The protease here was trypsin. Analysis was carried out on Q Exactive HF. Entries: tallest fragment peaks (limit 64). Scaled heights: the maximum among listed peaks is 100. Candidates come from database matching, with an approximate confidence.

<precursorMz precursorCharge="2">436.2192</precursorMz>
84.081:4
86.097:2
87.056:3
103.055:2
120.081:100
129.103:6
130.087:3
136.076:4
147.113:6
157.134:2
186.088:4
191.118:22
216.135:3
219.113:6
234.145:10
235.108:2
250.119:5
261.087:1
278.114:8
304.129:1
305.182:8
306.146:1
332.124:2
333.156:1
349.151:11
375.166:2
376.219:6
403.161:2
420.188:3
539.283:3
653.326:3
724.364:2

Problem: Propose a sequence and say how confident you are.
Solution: FANYAASK
Estimated probability: 99%

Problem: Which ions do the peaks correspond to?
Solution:
y1 147.11
y2 234.15
y3 305.18
y4 376.22
y5 539.28
y6 653.33
y7 724.36
b2 219.11
b3 333.16
y1-H2O 129.10
y1-NH3 130.09
y2-H2O 216.14
a2 191.12
int AN 186.09
int YA 235.11
int NY-CO 250.12
int NY 278.11
int YAA 306.15
int ANY 349.15
int ANYA 420.19
imm K-NH3 84.08
imm N 87.06
imm F 120.08
imm Y 136.08

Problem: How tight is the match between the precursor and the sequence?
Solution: The theoretical value, m/z 436.2191, yields a relative error of +0.3 ppm.

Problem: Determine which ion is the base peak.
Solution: What appears at m/z 120.081 is imm F, namely the immonium ion of phenylalanine.

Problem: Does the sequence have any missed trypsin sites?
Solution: None.